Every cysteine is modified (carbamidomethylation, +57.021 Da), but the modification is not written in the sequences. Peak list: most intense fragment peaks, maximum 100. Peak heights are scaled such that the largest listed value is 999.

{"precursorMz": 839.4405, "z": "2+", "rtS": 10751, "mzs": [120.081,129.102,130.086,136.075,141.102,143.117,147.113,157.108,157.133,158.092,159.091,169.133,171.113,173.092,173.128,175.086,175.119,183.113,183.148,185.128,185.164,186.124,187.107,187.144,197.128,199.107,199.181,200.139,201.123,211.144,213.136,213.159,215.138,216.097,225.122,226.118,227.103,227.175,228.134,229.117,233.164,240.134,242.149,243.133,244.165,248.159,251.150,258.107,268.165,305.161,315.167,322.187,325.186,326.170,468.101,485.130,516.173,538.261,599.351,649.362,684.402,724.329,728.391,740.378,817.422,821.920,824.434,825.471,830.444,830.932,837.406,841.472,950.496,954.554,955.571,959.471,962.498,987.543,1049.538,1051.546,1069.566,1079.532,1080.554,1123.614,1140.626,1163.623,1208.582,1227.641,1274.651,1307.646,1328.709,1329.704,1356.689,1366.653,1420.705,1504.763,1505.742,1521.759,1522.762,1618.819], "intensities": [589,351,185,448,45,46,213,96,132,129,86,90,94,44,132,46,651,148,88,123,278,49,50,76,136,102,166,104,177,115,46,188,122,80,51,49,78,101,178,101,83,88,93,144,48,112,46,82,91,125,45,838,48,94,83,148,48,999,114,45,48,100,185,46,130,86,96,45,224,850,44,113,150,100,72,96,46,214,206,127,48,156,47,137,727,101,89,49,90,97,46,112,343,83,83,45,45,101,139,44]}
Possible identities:
1) RTIVEELLADSEFR (prob. 0.99)
Precursor mass error: -4.1 ppm
Bonds covered: 12 of 13
Residues whose order the peaks leave open: A9-D10
Annotated peaks: 120.081 = imm. F, 157.108 = y1-H2O, 157.133 = internal LA-CO, 158.092 = y1-NH3, 175.119 = y1, 185.128 = internal LA, 185.164 = internal IV-CO, 187.144 = internal TI-CO, 197.128 = internal TI-H2O, 199.181 = internal LL-CO, 201.123 = internal VE-CO, 213.159 = internal IV, 215.138 = internal TI, 225.122 = internal EL-H2O, 227.175 = internal LL, 229.117 = internal VE, 243.133 = internal EL, 305.161 = y2-NH3, 322.187 = y2, 538.261 = y4, 599.351 = b5, 724.329 = y6, 728.391 = b6, 830.444 = p-H2O 2+, 830.932 = p-NH3 2+, 837.406 = y7, 841.472 = b7, 950.496 = y8, 954.554 = b8, 1079.532 = y9, 1123.614 = b10-NH3, 1140.626 = b10, 1208.582 = y10, 1227.641 = b11, 1307.646 = y11, 1328.709 = a12, 1356.689 = b12, 1420.705 = y12, 1504.763 = y13-NH3, 1521.759 = y13, 1522.762 = y13 M+1

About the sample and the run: The sample was obtained from Homo sapiens. Conditions of this sample: run type: fraction series; strain: HEK293; material: cells; dose: 250 µg peptide; fraction: 03. Protease: trypsin. Frag. method: HCD.